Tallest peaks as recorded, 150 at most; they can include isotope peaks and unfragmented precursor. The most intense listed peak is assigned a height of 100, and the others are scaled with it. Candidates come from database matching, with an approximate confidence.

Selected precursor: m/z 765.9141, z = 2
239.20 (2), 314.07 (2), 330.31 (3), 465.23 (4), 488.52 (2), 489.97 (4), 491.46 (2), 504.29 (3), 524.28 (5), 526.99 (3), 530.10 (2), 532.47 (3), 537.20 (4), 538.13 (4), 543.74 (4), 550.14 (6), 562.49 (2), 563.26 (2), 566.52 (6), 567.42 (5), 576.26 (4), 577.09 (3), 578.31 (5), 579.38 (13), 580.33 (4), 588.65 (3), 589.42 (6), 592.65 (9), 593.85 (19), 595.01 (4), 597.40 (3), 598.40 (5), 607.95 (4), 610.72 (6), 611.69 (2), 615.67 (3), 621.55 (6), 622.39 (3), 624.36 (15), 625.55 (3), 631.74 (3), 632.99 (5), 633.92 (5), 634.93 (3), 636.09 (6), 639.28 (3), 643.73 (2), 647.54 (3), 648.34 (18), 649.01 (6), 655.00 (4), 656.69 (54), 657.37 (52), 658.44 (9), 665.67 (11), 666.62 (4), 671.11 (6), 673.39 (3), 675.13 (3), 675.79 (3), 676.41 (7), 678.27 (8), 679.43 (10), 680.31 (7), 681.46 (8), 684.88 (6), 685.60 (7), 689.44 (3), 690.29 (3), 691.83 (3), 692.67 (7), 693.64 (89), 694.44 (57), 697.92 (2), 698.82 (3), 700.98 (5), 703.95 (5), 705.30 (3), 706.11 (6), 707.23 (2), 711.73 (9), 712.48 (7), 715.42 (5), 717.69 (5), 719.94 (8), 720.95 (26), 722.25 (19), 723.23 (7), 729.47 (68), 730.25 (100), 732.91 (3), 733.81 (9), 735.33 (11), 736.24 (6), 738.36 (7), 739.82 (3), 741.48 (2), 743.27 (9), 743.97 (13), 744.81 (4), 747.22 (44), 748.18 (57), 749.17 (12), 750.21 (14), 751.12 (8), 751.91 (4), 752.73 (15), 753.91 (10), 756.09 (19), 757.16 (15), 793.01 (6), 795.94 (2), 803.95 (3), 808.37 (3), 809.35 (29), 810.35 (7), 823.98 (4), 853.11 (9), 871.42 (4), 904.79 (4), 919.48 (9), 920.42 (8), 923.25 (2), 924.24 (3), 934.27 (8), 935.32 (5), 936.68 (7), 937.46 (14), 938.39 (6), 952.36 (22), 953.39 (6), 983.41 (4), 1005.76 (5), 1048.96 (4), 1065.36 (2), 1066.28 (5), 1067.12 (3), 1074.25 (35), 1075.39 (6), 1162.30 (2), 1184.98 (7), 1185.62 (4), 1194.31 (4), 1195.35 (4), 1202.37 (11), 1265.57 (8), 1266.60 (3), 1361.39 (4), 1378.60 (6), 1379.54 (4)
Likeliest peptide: TVQQHQMVNQALK[+6.0201], probability 0.99
Mods: a heavy SILAC label on K13
Molecular formula: C58[13C]6H109N21O20S
Monoisotopic mass: 1529.8080 Da
Bonds covered: 8 of 12
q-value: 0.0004
Protein's organism: Mus musculus
Annotation:
y4: 465.23
b5-H2O: 576.26
y5: 579.38
y5 13C: 580.33
y11++: 665.67
y6: 678.27
b6-NH3: 705.30
b6: 722.25
b6 13C: 723.23
y7: 809.35
y7 13C: 810.35
y8: 937.46
y8 13C: 938.39
b8: 952.36
b8 13C: 953.39
b11: 1265.57
b11 13C: 1266.60
b12: 1378.60
b12 13C: 1379.54

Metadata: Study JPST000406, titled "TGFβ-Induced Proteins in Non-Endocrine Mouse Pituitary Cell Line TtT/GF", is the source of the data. Taxonomy: Mus musculus. Sample conditions: strain: TtT/GF; material: cultured cells; silac mix: vehicle (light) and SB431542 TGFβ receptor I inhibitor (heavy); fraction: fraction 21. Cleavage enzyme: trypsin. Instrument for these spectra: LTQ Orbitrap. Fragments were measured at unit resolution, so match them within 0.5 m/z.